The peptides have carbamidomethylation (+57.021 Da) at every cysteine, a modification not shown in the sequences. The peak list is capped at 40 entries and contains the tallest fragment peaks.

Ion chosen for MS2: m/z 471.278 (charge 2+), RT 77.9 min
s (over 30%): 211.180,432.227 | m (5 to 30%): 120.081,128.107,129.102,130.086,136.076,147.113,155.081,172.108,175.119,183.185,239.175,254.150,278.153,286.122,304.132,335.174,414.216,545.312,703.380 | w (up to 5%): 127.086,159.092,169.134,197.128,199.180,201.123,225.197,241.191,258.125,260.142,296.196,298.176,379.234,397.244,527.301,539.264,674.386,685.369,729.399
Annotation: 147.113 -> y(1)+, 278.153 -> y(2)+, 335.174 -> y(3)+, 432.227 -> y(4)+, 545.312 -> y(5)+, 703.380 -> y(7)+, 239.175 -> b(2)+, 296.196 -> b(3)+, 397.244 -> b(4)+, 129.102 -> y(1)-H2O+, 130.086 -> y(1)-NH3+, 260.142 -> y(2)-H2O+, 414.216 -> y(4)-H2O+, 685.369 -> y(7)-H2O+, 379.234 -> b(4)-H2O+, 211.180 -> a(2)+, 127.086 -> internal PG-CO, 155.081 -> internal PG, 286.122 -> internal PGM
Top candidate: (+26.02)-VIGTLPGMK (good, 90%)
Theoretical neutral mass: 940.5416 Da | Bonds covered: 7 of 8 | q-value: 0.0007 | Protein: Phosphate acetyltransferase (pta, Q73RP3) | Position in protein: 140-148 | Protein's organism: Treponema denticola

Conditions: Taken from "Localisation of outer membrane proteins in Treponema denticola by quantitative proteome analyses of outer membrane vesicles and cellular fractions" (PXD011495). Organism: Treponema denticola ATCC 35405. Sample details: strain: ATCC 35405. Enzyme used for proteolysis: trypsin. Mass spectrometer: Q Exactive.